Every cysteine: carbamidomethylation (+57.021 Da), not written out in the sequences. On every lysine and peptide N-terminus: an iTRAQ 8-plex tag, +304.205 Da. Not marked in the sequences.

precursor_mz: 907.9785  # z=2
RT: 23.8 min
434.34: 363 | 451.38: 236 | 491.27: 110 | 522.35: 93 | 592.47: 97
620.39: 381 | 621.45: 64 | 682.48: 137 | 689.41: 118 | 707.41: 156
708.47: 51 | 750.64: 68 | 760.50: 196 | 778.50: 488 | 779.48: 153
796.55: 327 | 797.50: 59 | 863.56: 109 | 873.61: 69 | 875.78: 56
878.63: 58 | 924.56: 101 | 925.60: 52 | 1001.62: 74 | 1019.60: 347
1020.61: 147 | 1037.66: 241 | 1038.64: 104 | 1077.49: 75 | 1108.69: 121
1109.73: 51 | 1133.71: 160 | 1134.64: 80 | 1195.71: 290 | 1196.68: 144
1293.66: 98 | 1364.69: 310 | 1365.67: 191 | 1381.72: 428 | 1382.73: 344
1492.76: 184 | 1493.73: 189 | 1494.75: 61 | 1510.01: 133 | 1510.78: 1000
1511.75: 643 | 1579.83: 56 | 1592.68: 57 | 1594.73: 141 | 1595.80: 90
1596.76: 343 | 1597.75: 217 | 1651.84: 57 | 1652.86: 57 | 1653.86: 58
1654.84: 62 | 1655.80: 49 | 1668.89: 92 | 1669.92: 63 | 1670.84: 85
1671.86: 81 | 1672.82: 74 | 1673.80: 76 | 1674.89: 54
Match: EGESALQNCAK [0.99]
Bonds covered: 10 of 10
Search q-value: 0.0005
From protein: NADH dehydrogenase [ubiquinone] 1 beta subcomplex subunit 10 (Ndufb10, A6HCX0)
Residues: 117-127
Residues whose order the peaks leave open: none
Annotated peaks:
451.38,y1
522.35,y2
682.48,y3
796.55,y4
924.56,y5
1037.66,y6
1108.69,y7
1195.71,y8
1381.72,y10
434.34,b1
491.27,b2
620.39,b3
707.41,b4
1019.60,b7
1133.71,b8
1293.66,b9
1364.69,b10
689.41,b4-H2O
760.50,b5-H2O
873.61,b6-H2O
1001.62,b7-H2O
592.47,a3
863.56,a6
778.50,b5 or y4-H2O
621.45,b3 13C
708.47,b4 13C
797.50,y4 13C
925.60,y5 13C
1038.64,y6 13C
1109.73,y7 13C
1134.64,b8 13C
1196.68,y8 13C
1365.67,b10 13C
1382.73,y10 13C

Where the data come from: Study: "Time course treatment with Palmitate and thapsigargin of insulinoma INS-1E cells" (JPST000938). The sample derives from Rattus rattus. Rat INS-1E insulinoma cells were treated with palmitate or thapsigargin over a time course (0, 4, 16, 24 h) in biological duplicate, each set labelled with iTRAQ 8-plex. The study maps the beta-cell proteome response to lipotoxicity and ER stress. Experimental condition: material: INS-1E insulinoma cells; strain: INS-1E. Enzyme used for proteolysis: trypsin. Mass spectrometer LTQ Orbitrap Velos, fragmentation CID. The fragment scans are low resolution (about ±0.5 m/z).